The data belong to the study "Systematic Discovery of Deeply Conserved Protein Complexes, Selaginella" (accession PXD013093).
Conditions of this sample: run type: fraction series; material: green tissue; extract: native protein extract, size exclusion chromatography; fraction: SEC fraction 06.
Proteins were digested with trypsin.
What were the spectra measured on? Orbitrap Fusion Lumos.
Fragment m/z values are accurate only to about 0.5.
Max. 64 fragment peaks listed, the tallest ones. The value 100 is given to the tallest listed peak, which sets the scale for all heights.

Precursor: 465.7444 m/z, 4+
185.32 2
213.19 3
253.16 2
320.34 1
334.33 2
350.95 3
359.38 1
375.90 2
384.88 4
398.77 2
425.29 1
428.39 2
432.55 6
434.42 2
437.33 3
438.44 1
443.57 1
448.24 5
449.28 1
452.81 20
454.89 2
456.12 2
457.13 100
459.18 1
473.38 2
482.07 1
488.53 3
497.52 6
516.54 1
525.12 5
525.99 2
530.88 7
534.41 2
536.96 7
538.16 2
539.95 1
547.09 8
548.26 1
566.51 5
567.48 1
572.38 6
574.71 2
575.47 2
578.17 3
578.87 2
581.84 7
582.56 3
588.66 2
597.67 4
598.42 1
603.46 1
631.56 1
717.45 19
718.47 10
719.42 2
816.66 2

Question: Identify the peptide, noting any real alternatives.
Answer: DHYNHTVLSVQGHKPK (confident, 98%)

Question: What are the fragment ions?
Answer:
- b2, 253.16
- b6++, 384.88
- y9++, 497.52
- y10++, 547.09